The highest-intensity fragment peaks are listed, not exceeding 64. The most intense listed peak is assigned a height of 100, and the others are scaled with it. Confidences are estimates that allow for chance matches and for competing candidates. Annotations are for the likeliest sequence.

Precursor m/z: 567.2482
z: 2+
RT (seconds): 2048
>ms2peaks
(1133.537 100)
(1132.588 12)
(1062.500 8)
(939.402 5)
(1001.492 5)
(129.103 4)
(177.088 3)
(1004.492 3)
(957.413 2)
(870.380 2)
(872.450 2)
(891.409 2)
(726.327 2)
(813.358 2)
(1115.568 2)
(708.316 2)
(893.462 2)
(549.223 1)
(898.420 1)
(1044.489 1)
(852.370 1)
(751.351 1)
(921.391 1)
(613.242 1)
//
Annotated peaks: 177.088 = y_2 +SA; 613.242 = b_5; 726.327 = b_6 +I; 813.358 = b_7 +S; 870.380 = b_8 +G; 957.413 = b_9 +S; 708.316 = b_6-H2O; 852.370 = b_8-H2O; 939.402 = b_9-H2O
Sequence: QEHMSISGSSA (fairly high, 90%)
Mods: none
Elemental formula: C44H72N14O19S
Error: -0.0 ppm
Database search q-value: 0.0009
Organism: Homo sapiens
Observed mass: 1132.482 Da

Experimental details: The analysed material came from Homo sapiens. Conditions of this sample: strain: HCT116; material: colon cancer cells. The peptides went into the measurement without being digested by a protease. Analysis was carried out on Orbitrap Fusion Lumos.